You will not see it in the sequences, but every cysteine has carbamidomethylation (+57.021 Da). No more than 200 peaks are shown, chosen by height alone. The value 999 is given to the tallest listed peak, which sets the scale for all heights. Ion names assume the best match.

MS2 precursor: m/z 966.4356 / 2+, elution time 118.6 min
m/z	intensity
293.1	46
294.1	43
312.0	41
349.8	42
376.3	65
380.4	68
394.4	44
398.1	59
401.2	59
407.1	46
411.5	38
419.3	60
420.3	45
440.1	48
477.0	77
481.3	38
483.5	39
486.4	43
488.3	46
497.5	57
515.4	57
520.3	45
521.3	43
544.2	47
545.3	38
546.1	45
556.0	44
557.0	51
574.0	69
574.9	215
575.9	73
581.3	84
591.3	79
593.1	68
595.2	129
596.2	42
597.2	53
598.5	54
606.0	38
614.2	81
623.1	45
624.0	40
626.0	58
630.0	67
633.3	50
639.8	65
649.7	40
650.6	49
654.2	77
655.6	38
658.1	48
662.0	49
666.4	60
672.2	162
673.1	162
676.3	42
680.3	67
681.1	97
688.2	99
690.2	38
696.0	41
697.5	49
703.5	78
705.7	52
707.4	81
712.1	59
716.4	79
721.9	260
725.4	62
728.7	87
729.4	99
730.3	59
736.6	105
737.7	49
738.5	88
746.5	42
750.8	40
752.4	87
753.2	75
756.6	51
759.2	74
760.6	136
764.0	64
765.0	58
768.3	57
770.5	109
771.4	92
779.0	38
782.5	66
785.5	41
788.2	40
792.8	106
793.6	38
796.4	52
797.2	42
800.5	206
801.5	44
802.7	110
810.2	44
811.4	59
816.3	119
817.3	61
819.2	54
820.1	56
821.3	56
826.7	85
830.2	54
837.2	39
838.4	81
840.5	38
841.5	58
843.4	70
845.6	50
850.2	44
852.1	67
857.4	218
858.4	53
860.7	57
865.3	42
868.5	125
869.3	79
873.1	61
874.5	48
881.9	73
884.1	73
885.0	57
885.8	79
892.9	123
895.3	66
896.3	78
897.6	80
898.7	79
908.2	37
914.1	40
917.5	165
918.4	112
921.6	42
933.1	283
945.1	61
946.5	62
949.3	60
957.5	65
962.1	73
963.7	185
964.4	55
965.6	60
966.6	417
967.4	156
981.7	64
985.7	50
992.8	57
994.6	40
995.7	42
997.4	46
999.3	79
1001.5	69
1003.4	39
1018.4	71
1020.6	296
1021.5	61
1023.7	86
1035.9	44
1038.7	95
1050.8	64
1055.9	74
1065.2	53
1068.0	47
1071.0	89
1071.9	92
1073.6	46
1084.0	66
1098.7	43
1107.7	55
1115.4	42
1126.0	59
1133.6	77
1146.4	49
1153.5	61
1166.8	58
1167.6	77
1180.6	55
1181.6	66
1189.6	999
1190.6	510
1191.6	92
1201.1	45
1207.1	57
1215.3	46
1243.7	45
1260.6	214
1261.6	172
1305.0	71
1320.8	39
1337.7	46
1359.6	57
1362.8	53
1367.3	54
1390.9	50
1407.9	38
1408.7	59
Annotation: y3 419.3, y7 816.3, y8 963.7, y10 1189.6, y11 1260.6, b2 293.1, b5 672.2, b3-H2O 376.3, b6-H2O 725.4, y7 iso1 817.3, y10 iso1 1190.6, y11 iso1 1261.6
Likeliest peptide: YETMFAPEFGPENPFR (confidence 85%)
Mods: none
Calculated mass: 1930.8560 Da
Mass error: +0.3 ppm
Explained intensity: 17%
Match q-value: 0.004
From protein: Pre-mRNA-processing factor 17 (CDC40, O60508)
Protein positions: 85-100
Species: Homo sapiens
Observed mass: 1930.857 Da
Termini: one end was not made by the enzyme
Order taken from the database: Y1-E2, T3-F5, P7-E8, G10-N13, P14-R16

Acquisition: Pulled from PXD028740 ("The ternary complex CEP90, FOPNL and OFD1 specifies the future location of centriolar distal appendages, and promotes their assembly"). Derived from Homo sapiens. Experimental condition: strain: HEK293 Flp-In T-REx; material: centrosome-nucleus complexes; extract: streptavidin pull-down (BioID). enzyme=trypsin. Fragmentation was carried out by CID, with Orbitrap Fusion as the instrument. Fragment m/z values are accurate only to about 0.5.